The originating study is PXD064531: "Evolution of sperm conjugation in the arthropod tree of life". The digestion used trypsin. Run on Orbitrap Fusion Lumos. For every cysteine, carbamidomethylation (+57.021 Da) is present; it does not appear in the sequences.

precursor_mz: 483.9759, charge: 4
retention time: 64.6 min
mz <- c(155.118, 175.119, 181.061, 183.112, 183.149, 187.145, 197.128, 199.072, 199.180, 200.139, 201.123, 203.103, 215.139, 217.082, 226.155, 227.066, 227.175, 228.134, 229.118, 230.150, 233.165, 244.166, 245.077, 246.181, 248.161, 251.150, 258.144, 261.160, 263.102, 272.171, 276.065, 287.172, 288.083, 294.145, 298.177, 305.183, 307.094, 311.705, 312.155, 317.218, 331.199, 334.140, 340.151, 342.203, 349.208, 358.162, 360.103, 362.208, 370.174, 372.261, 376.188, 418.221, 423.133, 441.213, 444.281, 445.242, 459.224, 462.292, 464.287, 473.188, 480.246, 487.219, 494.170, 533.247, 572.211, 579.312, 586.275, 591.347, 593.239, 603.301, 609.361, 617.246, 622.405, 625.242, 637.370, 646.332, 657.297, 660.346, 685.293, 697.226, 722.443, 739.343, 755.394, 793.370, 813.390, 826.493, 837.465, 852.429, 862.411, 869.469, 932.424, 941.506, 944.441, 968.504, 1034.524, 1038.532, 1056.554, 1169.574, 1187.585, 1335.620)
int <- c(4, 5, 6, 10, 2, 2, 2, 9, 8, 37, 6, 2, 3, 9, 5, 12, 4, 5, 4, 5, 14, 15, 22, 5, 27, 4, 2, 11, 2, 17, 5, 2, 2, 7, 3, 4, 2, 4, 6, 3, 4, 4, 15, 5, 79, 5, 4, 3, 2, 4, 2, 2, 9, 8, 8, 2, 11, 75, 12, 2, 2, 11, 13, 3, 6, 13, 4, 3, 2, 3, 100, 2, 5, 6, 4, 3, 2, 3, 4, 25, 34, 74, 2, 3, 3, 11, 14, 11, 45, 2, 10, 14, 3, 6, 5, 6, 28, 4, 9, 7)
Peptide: IIDEDCMDDGFHLKPK
Posterior probability: 90%
Next best: none found
Mods: only the fixed ones
Elemental formula: C83H129N21O28S2
Calculated mass: 1931.8757 Da
Error: -0.6 ppm
Share of listed intensity explained: 11%
Bonds covered: 9 of 15
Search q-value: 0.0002
Measured neutral mass: 1931.874 Da
Fragment annotation:
| m/z | ion |
|---|---|
| 199.180 | a2 |
| 226.155 | y2-H2O |
| 227.175 | b2 |
| 244.166 | y2 |
| 311.705 | y5++ |
| 342.203 | b3 |
| 372.261 | y3 |
| 586.275 | b5 |
| 622.405 | y5 |
| 826.493 | y7 |
| 1038.532 | y9-H2O |
| 1056.554 | y9 |
| 1169.574 | y10-H2O |
| 1187.585 | y10 |
Probable second peptide in the scan: NLCDFAVK, charge 2, m/z 483.74; its peaks: b2 228.134, y2 246.181, y3 317.218, y4 464.287, y5 579.312, y6 739.343, y7 852.429